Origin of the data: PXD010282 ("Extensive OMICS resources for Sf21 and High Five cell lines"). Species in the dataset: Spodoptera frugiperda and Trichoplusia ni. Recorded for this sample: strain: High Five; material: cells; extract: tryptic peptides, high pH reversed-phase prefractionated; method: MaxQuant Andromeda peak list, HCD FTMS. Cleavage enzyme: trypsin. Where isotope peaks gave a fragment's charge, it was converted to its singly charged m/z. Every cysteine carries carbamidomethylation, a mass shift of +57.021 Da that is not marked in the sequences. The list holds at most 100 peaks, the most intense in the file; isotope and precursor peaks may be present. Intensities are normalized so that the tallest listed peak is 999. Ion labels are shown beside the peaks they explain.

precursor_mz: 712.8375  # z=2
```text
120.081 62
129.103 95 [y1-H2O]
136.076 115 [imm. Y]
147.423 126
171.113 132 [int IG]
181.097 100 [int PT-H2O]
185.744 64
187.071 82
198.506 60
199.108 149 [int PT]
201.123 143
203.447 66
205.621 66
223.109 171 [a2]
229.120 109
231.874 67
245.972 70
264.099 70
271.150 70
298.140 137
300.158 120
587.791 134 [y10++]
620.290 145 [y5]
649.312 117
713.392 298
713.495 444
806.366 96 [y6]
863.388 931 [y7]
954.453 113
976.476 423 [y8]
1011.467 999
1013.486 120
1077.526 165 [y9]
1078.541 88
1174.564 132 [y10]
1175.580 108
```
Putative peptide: YSPTIGWTEQDK, probability 99%
Error: -1.1 ppm | Share of listed intensity explained: 44% | Bond coverage: 6 of 11 | Neutral mass: 1423.660 Da | Residues whose order the peaks leave open: Y1-S2, T8-K12